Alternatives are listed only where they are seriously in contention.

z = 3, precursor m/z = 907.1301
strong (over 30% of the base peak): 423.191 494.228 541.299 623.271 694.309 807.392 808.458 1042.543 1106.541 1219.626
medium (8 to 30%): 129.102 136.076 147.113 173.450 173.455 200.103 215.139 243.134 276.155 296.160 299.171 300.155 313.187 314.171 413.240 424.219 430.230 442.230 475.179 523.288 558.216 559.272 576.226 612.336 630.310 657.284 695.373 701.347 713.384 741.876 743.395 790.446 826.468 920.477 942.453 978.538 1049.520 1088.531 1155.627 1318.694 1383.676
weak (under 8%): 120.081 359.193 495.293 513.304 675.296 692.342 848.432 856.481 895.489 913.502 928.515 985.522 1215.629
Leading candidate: EIAQVATISANSDTVIGELIAEAM[+15.9949]EK
ID confidence: 99%
Formula: C115H195N29O44S | Precursor error: +1.9 ppm | Intensity explained: 85% | Bonds covered: 20 of 25 | Precursor neutral mass: 2718.368 Da | Order not shown by the fragments: E1-I2, A10-T14
Annotation:
mz,ion
129.10,y1-H2O
147.11,y1
200.10,AQ internal
215.14,a2
243.13,b2
276.16,y2
296.16,b3-H2O
299.17,AQV internal
300.16,IGE internal
313.19,IAQ internal
314.17,b3
359.19,y3-CH4SO
413.24,IGEL internal
423.19,y3
424.22,b4-H2O
430.23,y4-CH4SO
442.23,b4
494.23,y4
513.30,a5
523.29,b5-H2O
541.30,b5
559.27,y5-CH4SO
612.34,b6
623.27,y5
630.31,y6-CH4SO
694.31,y6
695.37,b7-H2O
713.38,b7
743.40,y7-CH4SO
807.39,y7
808.46,b8-H2O
826.47,b8
856.48,y8-CH4SO
895.49,b9-H2O
913.50,b9
920.48,y8
985.52,y9-CH4SO
1042.54,y10-CH4SO
1049.52,y9
1088.53,y10-H2O
1106.54,y10
1155.63,y11-CH4SO
1219.63,y11
1318.69,y12
1383.68,b14-H2O

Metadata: Species in the dataset: Sulfurospirillum multivorans and Sulfurospirillum cavolei NBRC 109482. The sample: material: cells; extract: crude extract, short SDS gel cleanup. Proteolysis was carried out with trypsin. The peptide ions were fragmented by HCD; the mass spectrometer was Orbitrap Fusion.